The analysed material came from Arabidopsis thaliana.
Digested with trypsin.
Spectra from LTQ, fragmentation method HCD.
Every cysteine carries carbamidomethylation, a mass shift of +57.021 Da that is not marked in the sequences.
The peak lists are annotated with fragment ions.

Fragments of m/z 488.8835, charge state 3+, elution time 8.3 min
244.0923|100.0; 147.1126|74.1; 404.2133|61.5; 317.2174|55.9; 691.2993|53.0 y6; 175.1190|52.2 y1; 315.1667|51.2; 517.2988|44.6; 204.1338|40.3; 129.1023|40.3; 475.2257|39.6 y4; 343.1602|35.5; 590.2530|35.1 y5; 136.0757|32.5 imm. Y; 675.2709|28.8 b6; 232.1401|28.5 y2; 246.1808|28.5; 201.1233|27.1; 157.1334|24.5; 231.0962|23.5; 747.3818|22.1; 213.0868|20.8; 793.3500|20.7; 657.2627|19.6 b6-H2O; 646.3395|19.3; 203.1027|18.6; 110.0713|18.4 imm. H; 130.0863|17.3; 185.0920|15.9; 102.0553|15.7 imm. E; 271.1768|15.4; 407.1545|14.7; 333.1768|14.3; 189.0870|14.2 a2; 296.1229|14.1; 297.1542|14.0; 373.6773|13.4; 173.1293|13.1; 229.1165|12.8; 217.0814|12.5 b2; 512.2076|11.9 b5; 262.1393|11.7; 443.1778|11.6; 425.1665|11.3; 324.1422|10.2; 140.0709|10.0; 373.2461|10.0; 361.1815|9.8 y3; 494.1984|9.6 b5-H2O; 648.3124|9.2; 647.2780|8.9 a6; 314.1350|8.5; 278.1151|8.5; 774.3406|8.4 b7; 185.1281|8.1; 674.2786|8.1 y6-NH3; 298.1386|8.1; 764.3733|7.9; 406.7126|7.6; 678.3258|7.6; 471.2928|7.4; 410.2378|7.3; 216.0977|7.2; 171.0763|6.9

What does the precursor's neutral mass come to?
1463.629 Da, calculated as (m/z − 1.00728) × 3.

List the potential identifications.
SEHGTYVTDNEGR, probability 99%

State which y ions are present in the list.
y1, y2, y3, y4, y5 and y6.

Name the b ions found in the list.
b2, b5, b6 and b7.

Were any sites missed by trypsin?
Count: 0.

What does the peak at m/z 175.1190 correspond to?
m/z 175.1190 is labelled y1, which refers to the last residue (R), charge 1+.